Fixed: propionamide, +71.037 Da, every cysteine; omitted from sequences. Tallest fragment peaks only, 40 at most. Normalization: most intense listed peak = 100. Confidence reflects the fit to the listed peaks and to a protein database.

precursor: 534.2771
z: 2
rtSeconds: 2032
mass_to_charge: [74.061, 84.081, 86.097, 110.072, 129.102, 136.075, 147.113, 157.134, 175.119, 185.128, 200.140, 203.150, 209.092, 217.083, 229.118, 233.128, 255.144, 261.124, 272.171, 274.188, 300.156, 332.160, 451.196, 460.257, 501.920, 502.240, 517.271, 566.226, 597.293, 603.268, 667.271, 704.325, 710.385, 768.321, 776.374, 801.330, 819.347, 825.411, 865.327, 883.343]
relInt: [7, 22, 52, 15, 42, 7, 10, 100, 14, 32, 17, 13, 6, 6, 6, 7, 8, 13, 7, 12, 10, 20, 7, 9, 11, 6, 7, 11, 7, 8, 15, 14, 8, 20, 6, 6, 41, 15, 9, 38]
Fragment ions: 175.119 y1 +R, 597.293 y5, 710.385 y6 +L, 825.411 y7 +D, 74.061 immonium T, 84.081 immonium K-NH3, 86.097 immonium L/I, 136.075 immonium Y
Likeliest peptide: NKDLYTTGR (0.95)
Formula: C45H74N14O16
Theoretical neutral mass: 1066.5407 Da
Error: -1.0 ppm
Share of listed intensity explained: 20%
Backbone bonds with an ion: 4 of 8
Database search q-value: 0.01
Species: Homo sapiens

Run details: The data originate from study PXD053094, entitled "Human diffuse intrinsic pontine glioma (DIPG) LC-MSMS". The analysed material came from Homo sapiens. The study examines how H3.3K27M oncohistones drive CREB5/ID1 expression to sustain stem-like states in diffuse intrinsic pontine glioma cells, and how CREB5 cooperates with BRG1. Flag-tag immunoprecipitation coupled with mass spectrometry was used to identify interaction partners of a Flag-tagged bait, compared with an empty-vector control. Recorded for this sample: material: anti-Flag immunoprecipitate from whole-cell lysate; extract: Flag affinity pull-down, SDS-PAGE gel bands. Digestion: trypsin. Acquisition: HCD on Q Exactive HF.